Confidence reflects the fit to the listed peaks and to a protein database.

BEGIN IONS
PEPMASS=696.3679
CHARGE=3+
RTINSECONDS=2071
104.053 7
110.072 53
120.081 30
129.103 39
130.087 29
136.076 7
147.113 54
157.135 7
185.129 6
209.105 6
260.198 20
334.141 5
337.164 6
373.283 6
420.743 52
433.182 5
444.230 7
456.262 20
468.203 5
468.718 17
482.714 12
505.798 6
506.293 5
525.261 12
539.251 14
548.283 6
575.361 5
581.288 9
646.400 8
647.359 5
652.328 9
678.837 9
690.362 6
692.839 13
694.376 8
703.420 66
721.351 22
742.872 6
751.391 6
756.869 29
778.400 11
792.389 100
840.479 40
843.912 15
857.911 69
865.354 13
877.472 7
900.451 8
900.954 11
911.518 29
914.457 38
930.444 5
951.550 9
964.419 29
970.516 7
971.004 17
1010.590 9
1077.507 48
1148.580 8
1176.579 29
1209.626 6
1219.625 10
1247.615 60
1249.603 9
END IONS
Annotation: 147.113: y1+, 260.198: y2+, 373.283: y3+, 575.361: y5+, 646.400: y6+, 703.420: y7+, 840.479: y8+, 420.743: y8++, 911.518: y9+, 456.262: y9++, 1010.590: y10+, 505.798: y10++, 877.472: y16++, 970.516: y18++, 334.141: b3+, 865.354: b7+, 433.182: b7++, 964.419: b8+, 482.714: b8++, 1077.507: b9+, 1176.579: b10+, 1247.615: b11+, 692.839: b12++, 721.351: b13++, 756.869: b14++, 792.389: b15++, 857.911: b16++, 914.457: b17++, 971.004: b18++, 129.103: y1-H2O+, 130.087: y1-NH3+, 1148.580: a10+, 1219.625: a11+, 690.362: precursor-H2O+++, 209.105: internal AH, 337.164: internal AHGA, 104.053: immonium M, 110.072: immonium H, 120.081: immonium F
Possible identities:
- FGEMERDVLVAHGAAMLLK [99%]
Formula: C92H151N25O26S2
Monoisotopic mass: 2086.0704 Da
Precursor mass error: +5.5 ppm
Backbone bonds with an ion: 14 of 18
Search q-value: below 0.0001
Protein: DNA-directed RNA polymerase subunit beta (rpoB1, Q6LXI9)
Residues the ladder does not order: G2-E3, M4-D7

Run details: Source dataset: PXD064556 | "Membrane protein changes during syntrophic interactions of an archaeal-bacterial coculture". Organisms in this study: Nitratidesulfovibrio vulgaris str. Hildenborough and Methanococcus maripaludis S2. The sample: material: whole cells; medium: CCMA medium, anaerobic, 37 °C; time: stationary phase. Protease used: trypsin. Mass spectrometer Orbitrap Exploris 480, fragmentation HCD.